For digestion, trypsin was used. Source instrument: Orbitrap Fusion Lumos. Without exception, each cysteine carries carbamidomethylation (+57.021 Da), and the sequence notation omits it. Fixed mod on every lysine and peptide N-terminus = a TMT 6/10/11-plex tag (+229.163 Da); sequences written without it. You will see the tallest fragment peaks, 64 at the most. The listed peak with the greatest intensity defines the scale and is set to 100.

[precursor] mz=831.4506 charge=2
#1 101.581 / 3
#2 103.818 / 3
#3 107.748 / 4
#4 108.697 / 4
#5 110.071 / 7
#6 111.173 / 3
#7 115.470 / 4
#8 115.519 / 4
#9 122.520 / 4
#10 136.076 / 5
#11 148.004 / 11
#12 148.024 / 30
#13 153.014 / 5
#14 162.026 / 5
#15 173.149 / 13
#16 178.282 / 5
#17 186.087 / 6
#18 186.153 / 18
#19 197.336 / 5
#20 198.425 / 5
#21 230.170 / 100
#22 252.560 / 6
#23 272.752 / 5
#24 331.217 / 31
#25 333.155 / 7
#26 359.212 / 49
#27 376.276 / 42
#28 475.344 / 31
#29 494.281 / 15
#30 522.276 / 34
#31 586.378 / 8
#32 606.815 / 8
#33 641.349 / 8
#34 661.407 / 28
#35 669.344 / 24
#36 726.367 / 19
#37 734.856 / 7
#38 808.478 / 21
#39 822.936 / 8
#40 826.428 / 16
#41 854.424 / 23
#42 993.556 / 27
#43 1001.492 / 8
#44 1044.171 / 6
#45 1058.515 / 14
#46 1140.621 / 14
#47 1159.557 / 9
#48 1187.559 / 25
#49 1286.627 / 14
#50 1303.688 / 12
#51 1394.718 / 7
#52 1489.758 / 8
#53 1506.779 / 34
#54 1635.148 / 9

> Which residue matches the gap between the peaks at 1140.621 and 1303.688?
Subtraction gives 163.067, which matches the residue mass of tyrosine (Y) (163.063).

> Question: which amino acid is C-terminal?
Residue: lysine (K).

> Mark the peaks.
  376.28 y1 +K
  475.34 y2 +V
  661.41 y4 +GE
  808.48 y5 +F
  993.56 y7 +GQ
  1140.62 y8 +F
  1303.69 y9 +Y
  359.21 b1 +E
  522.28 b2 +Y
  669.34 b3 +F
  726.37 b4 +G
  854.42 b5 +Q
  1001.49 b6 +F
  1058.52 b7 +G
  1187.56 b8 +E
  1286.63 b9 +V
  586.38 y3-H2O
  331.22 a1
  494.28 a2
  641.35 a3
  826.43 a5
  1159.56 a8
  822.94 precursor-NH3^2+
  186.09 int GQ
  333.16 int FGQ
  136.08 Y immonium
  230.17 tag ion

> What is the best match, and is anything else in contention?
1) EYFGQFGEVK: 99%

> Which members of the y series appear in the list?
y1, y2, y4, y5, y7, y8 and y9.